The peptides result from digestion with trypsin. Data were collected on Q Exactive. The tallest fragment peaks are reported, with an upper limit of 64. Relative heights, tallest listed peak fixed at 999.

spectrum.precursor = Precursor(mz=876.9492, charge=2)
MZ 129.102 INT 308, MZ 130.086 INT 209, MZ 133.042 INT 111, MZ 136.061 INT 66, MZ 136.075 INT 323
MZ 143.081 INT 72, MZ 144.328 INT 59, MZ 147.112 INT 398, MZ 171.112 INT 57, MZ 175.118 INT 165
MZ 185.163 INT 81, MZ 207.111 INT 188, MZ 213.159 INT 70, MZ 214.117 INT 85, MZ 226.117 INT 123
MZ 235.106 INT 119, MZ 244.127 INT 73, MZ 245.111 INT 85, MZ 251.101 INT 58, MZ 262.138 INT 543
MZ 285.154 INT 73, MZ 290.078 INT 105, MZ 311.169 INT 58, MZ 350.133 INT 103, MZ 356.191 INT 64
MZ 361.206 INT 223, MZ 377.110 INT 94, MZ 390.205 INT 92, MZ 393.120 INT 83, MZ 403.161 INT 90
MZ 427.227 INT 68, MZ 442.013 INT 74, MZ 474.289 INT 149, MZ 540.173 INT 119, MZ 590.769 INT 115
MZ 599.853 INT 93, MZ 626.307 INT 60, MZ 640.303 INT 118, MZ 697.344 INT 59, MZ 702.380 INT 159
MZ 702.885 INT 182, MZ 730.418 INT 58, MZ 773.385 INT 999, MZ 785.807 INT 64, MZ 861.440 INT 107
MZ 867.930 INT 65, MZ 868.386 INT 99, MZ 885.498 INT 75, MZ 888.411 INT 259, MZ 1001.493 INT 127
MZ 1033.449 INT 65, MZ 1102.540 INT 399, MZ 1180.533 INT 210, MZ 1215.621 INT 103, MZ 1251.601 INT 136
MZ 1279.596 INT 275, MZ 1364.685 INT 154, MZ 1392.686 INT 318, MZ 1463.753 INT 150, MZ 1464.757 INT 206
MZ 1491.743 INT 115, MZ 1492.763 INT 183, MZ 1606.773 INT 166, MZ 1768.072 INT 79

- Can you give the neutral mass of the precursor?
  Neutral mass = 2 × (m/z − 1.00728) = 1751.884 Da.

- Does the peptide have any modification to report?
  None.

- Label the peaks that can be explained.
    129.102 y1-H2O+
  130.086 y1-NH3+
  136.075 imm. Y
  147.112 y1+
  185.163 internal VL-CO
  207.111 a2+
  213.159 internal VL
  235.106 b2+
  244.127 y2-H2O+
  245.111 y2-NH3+
  262.138 y2+
  350.133 b3+
  361.206 y3+
  474.289 y4+
  590.769 b11++
  640.303 b12++
  702.380 y13++
  702.885 y13++ iso1
  868.386 b7+
  885.498 y9+
  1180.533 b11+
  1251.601 a12+
  1279.596 b12+
  1364.685 a13+
  1392.686 b13+
  1463.753 a14+
  1464.757 a14+ iso1
  1491.743 b14+
  1606.773 b15+

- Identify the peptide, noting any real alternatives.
  AYDSFQRPSAGVLVDK
Certainty: firm
Other contenders: n/a
Probable co-eluting peptide: YSC[Carbamidomethyl]EITLDPNTANTR, charge 2, m/z 877.90; its peaks: y1+ 175.118, b2+ 251.101, y3+ 390.205, b4+ 540.173, y7+ 773.385, y8+ 888.411, y9+ 1001.493, y10+ 1102.540, y11+ 1215.621